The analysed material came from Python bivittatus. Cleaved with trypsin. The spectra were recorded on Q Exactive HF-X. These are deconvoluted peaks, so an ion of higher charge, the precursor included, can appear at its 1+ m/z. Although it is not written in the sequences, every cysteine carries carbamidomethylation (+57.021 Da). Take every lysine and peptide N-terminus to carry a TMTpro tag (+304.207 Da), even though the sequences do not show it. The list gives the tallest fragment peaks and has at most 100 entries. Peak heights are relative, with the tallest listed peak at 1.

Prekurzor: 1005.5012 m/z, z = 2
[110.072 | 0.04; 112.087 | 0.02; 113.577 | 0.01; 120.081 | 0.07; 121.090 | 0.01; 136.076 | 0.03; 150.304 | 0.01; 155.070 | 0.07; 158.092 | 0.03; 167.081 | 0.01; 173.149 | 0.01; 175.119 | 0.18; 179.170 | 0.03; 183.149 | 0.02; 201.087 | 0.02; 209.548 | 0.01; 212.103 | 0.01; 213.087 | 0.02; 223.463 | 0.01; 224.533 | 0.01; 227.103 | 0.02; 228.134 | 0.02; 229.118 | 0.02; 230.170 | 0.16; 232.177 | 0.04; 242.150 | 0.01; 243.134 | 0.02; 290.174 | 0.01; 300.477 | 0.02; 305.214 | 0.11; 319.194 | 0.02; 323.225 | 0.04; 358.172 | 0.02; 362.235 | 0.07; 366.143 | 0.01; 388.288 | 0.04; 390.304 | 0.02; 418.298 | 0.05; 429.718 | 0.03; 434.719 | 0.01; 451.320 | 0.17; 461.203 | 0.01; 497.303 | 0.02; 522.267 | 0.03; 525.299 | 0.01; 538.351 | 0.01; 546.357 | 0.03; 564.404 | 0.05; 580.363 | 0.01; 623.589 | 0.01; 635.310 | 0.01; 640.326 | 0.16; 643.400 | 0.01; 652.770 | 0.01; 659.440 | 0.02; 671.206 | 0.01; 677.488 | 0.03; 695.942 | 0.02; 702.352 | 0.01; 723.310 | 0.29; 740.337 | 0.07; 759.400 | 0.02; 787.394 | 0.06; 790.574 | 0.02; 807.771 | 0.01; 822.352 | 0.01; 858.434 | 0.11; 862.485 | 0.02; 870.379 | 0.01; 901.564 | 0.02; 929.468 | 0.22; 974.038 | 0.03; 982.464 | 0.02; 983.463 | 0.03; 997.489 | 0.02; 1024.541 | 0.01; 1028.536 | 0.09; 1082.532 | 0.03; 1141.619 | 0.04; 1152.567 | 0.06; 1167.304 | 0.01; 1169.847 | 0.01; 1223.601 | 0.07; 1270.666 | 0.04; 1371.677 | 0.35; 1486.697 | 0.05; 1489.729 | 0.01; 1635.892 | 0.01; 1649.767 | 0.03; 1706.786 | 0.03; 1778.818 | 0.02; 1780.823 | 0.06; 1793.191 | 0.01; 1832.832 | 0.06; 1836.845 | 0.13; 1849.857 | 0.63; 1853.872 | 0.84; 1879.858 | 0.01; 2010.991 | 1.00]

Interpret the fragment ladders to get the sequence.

The 2+ precursor ion, m/z 1005.5012, has neutral mass 2008.988 Da.

y series, C-terminal end first, starting from the mass of water plus a proton (19.018):
y1 175.119: +156.101 = R
y 522.267: +347.148 = an unresolved gap
y 740.337: +218.070 = perhaps A + M(+15.99), or M + S (order unknown)
y 982.464: +242.127 = perhaps E + L/I (order unknown)
y 1152.567: +170.103 = perhaps A + V, or G + L/I (order unknown)
y 1223.601: +71.034 = A
Step from the last y ion to MH+: 786.39 = an unresolved gap

b ions: N-terminus first, starting mass one proton (1.007):
b1 362.235: +361.228 = G with the terminal +304.21
b2 525.299: +163.064 = Y
b3 640.326: +115.027 = D
b4 787.394: +147.068 = F
b5 858.434: +71.040 = A
b6 929.468: +71.034 = A
b7 1028.536: +99.068 = V
b8 1141.619: +113.083 = L/I
b9 1270.666: +129.047 = E

The steps fix GYDFAAVLE{218.070}{347.148}R, where a mass stands for residues that they leave open. L stands for leucine or isoleucine, which have the same mass.

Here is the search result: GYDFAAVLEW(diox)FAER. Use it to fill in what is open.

Gap 218.070 -> W(diox) (218.069)
Gap 347.148 -> FAE (347.148)
Calculated mass 2008.986 Da; observed 2008.988 Da.

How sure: 0.90
Peak annotations: 112.087 (imm R-NH3), 120.081 (imm F), 136.076 (imm Y), 158.092 (y1-NH3), 175.119 (y1), 242.150 (internal AAV), 305.214 (whole tag), 358.172 (y3-NH3), 362.235 (b1), 461.203 (internal LEW(diox)), 497.303 (a2), 522.267 (y4), 525.299 (b2), 640.326 (b3), 723.310 (y5-NH3), 740.337 (y5), 759.400 (a4), 787.394 (b4), 858.434 (b5), 929.468 (b6), 982.464 (y7), 1028.536 (b7), 1141.619 (b8), 1152.567 (y9), 1223.601 (y10), 1270.666 (b9)